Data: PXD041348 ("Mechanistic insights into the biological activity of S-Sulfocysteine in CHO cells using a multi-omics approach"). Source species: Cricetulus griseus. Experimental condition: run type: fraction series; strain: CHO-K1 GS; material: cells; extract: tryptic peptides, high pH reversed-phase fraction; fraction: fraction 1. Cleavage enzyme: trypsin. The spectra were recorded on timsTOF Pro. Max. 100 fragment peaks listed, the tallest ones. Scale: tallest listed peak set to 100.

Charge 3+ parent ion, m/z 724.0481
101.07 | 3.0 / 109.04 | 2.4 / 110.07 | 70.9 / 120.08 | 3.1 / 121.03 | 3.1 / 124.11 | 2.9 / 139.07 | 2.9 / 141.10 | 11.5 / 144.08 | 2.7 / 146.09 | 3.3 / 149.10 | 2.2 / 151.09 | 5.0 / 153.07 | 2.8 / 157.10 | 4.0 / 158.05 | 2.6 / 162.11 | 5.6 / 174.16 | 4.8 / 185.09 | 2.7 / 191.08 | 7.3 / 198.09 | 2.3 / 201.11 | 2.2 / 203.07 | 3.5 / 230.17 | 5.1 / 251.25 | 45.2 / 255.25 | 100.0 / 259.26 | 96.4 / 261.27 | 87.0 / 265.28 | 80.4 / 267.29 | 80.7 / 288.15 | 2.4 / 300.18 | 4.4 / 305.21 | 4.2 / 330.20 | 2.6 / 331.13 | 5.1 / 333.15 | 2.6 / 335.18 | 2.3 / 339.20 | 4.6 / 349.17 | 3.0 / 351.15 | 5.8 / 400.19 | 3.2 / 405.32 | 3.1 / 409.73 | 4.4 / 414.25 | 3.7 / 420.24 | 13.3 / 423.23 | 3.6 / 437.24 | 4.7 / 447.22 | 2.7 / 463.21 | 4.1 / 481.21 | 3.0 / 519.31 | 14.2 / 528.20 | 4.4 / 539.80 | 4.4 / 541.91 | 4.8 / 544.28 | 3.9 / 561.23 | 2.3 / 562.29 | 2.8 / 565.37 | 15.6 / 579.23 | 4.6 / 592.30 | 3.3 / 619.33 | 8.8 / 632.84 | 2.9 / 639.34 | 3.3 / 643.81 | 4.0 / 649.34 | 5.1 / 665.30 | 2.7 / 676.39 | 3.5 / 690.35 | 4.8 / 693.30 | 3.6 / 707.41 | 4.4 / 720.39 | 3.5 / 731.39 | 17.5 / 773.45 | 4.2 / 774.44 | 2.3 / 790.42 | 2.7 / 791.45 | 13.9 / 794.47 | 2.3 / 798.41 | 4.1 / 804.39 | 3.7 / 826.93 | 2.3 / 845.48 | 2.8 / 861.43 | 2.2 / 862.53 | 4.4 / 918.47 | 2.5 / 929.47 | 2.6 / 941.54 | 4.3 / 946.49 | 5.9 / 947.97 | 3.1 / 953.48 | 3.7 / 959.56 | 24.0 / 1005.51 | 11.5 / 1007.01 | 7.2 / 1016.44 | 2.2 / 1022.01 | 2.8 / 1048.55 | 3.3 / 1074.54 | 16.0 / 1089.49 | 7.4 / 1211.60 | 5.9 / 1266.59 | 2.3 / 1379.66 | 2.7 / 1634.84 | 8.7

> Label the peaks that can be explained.
y2 +K[TMTpro]N = 565.37, y4 +PE = 791.45, y6 +PA = 959.56, y10 2+ = 720.39, b1 +[TMTpro]-D = 420.24, b2 +V = 519.31, b4 +PD = 731.39, b6 +SQ = 946.49, b7 +Q = 1074.54, b8 +H = 1211.60, b10 2+ +PA = 690.35, y3-H2O = 676.39, y3-NH3 2+ = 339.20, y4-H2O = 773.45, y4-NH3 = 774.44, y5-NH3 = 845.48, y5-NH3 2+ = 423.23, y6-H2O = 941.54, y7-H2O 2+ = 539.80, b6-NH3 = 929.47, int DSQ = 331.13, int PDSQQH = 693.30, imm(Q) = 101.07, imm(H) = 110.07, tag ion = 305.21

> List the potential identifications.
[TMTpro]-DVPDSQQHPAPEK[TMTpro]N, 0.99

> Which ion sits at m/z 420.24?
Ion b1 is the peak at m/z 420.24: the first residue (D), charge 1+.

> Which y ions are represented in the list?
y2, y4, y6 and y10.

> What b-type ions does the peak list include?
b1, b2, b4, b6, b7, b8 and b10.